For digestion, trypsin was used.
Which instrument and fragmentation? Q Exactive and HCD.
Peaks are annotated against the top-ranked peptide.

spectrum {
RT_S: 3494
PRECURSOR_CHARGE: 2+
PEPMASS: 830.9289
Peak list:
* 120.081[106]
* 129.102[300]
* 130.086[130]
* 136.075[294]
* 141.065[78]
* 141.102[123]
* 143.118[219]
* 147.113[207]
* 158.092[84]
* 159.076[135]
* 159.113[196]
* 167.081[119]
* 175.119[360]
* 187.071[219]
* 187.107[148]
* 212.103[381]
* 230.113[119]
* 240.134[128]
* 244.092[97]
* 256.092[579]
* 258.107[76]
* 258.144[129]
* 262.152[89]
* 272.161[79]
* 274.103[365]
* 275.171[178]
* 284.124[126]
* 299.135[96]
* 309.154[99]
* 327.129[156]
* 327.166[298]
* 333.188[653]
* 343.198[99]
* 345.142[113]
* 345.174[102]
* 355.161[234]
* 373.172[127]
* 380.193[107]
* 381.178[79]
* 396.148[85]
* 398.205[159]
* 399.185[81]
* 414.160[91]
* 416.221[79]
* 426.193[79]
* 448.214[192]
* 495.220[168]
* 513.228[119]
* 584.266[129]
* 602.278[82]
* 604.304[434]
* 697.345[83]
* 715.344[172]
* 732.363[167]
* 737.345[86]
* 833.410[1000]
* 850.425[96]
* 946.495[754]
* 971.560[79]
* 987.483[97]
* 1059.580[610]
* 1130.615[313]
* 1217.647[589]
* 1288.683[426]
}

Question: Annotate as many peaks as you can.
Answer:
y(1)-17	158.092
a(2)	159.076
internal-SV-28	159.113
y(1)	175.119
b(2)	187.071
internal-SV	187.107
internal-TQ-18	212.103
internal-TQ	230.113
internal-SVA-18	240.134
b(3)-18	256.092
internal-SVA	258.144
y(2)	262.152
internal-SAL	272.161
b(3)	274.103
y(3)	333.188
internal-ITQ	343.198
a(4)	345.174
b(4)-18	355.161
b(4)	373.172
y(4)	448.214
b(6)-18	513.228
b(7)-18	584.266
b(7)	602.278
y(6)	604.304
b(8)-18	697.345
y(7)	732.363
y(8)	833.410
y(9)	946.495
y(10)	1059.580
y(11)	1130.615
y(12)	1217.647
y(13)	1288.683

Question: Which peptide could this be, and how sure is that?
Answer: ADSVASALITQGVDASR
Probability correct: 0.99
Could also be: none close

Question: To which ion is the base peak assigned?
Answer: The annotation at m/z 833.410 is y(8), which stands for the last 8 residues (TQGVDASR), charge 1+.

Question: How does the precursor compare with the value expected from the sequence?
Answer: The theoretical value, m/z 830.9287, yields a relative error of +0.3 ppm.